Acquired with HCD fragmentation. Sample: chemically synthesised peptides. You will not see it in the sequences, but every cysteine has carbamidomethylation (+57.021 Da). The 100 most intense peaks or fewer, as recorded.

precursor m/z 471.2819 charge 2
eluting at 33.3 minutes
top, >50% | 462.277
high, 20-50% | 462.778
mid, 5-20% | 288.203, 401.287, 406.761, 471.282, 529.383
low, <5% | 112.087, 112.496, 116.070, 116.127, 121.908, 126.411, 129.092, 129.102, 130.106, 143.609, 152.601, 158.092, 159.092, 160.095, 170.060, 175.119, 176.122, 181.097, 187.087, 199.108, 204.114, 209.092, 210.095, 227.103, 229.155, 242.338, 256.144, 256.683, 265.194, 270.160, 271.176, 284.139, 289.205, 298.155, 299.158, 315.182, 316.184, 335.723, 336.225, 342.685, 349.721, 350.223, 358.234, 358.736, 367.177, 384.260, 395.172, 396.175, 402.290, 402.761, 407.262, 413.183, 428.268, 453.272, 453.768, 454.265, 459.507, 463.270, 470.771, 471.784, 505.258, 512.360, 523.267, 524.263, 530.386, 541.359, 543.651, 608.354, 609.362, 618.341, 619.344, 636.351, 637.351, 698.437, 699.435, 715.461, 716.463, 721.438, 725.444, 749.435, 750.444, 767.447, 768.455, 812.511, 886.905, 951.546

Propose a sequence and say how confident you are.
1) EPWKILR (prob. 99%)

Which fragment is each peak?
175.119 -> y1; 288.203 -> y2; 401.287 -> y3; 529.383 -> y4; 265.194 -> y4^2; 715.461 -> y5; 358.234 -> y5^2; 812.511 -> y6; 406.761 -> y6^2; 227.103 -> b2; 413.183 -> b3; 767.447 -> b6; 158.092 -> y1-NH3; 271.176 -> y2-NH3; 384.260 -> y3-NH3; 512.360 -> y4-NH3; 256.683 -> y4-NH3^2; 698.437 -> y5-NH3; 349.721 -> y5-NH3^2; 209.092 -> b2-H2O; 395.172 -> b3-H2O; 523.267 -> b4-H2O; 636.351 -> b5-H2O; 749.435 -> b6-H2O; 199.108 -> a2; 462.277 -> precursor-H2O^2; 471.282 -> precursor^2; 256.144 -> int PW-CO; 284.139 -> int PW; 315.182 -> int WK; 428.268 -> int WKI; 112.087 -> immonium R-NH3; 159.092 -> immonium W; 160.095 -> immonium W 13C; 176.122 -> y1 13C; 210.095 -> b2-H2O 13C; 289.205 -> y2 13C; 316.184 -> int WK 13C; 350.223 -> y5-NH3^2 13C; 358.736 -> y5^2 13C; 396.175 -> b3-H2O 13C; 402.290 -> y3 13C; 407.262 -> y6^2 13C; 462.778 -> precursor-H2O^2 13C; 471.784 -> precursor^2 13C; 530.386 -> y4 13C; 637.351 -> b5-H2O 13C; 699.435 -> y5-NH3 13C; 716.463 -> y5 13C; 750.444 -> b6-H2O 13C; 768.455 -> b6 13C

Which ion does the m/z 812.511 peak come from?
The annotation at m/z 812.511 is y6, which stands for the last 6 residues (PWKILR), charge 1+.

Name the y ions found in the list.
y1, y2, y3, y4, y5 and y6.

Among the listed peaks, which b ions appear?
b2, b3 and b6.